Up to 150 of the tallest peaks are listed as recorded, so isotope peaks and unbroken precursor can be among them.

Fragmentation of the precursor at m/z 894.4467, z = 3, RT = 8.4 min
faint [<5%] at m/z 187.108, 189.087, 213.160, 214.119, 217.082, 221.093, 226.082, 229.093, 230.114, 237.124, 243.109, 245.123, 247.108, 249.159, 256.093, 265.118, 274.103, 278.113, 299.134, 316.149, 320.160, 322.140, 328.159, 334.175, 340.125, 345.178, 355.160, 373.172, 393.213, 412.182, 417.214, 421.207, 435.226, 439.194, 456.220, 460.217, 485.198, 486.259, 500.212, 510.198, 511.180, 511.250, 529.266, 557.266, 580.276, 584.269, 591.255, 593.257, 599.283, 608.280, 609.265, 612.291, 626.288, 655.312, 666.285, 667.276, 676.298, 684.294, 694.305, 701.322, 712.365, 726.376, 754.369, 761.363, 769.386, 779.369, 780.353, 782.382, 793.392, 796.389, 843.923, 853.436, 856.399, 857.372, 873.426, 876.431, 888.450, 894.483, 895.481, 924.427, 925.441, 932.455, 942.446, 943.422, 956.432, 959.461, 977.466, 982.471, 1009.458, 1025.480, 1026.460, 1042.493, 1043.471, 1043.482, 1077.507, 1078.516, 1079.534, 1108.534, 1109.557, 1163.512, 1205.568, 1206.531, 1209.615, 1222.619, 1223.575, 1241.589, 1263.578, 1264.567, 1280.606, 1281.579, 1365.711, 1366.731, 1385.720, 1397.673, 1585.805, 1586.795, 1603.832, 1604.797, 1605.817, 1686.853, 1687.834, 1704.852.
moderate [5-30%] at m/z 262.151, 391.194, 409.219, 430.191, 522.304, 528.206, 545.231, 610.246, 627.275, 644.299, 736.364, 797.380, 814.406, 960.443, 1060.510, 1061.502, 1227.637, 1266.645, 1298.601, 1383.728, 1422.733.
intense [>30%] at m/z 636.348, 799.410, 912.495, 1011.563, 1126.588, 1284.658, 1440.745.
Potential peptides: {"STQNNVGLYTYGVGTDVLYNIFSR": "99%"}
Elemental formula: C120H181N31O39; Cleavages seen: 19 of 23; Residues whose order the peaks leave open: S1-T2, Q3-N5, S23-R24
Explained peaks: 189.087 b2; 213.160 VL internal; 214.119 NV internal; 217.082 TD internal; 221.093 YG internal; 229.093 NN internal; 230.114 TQ internal; 237.124 YT-CO internal; 243.109 QN internal; 245.123 y2-NH3; 247.108 YT-H2O internal; 256.093 GTD-H2O internal; 262.151 y2; 265.118 YT internal; 274.103 GTD internal; 278.113 YN internal; 299.134 b3-H2O; 316.149 TDV internal; 320.160 YGV internal; 322.140 TYG internal; 334.175 GLY internal; 373.172 VGTD internal; 409.219 y3; 421.207 TYGV internal; 435.226 GLYT internal; 456.220 QNNV internal; 522.304 y4; 528.206 b5-NH3; 545.231 b5; 626.288 b6-H2O; 627.275 b6-NH3; 636.348 y5; 644.299 b6; 684.294 b7-NH3; 701.322 b7; 712.365 y13-NH3²⁺; 782.382 y6-NH3; 796.389 b8-H2O; 797.380 b8-NH3; 799.410 y6; 814.406 b8; 843.923 y15-H2O²⁺; 888.450 p-H2O³⁺; 912.495 y7; 959.461 b9-H2O; 960.443 b9-NH3; 977.466 b9; 1011.563 y8; 1060.510 b10-H2O; 1078.516 b10; 1109.557 y9-NH3; 1126.588 y9; 1223.575 b11-H2O; 1227.637 y10; 1241.589 b11; 1266.645 y11-H2O; 1281.579 b12-NH3; 1284.658 y11; 1298.601 b12; 1365.711 y12-H2O; 1383.728 y12; 1397.673 b13; 1422.733 y13-H2O; 1440.745 y13; 1585.805 y14-H2O; 1586.795 y14-H2O 13C; 1686.853 y15-H2O; 1687.834 y15-NH3; 1704.852 y15

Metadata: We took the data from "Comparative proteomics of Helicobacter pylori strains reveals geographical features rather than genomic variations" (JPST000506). Experimental condition: organism: Helicobacter pylori. The peptides come from proteins digested with trypsin.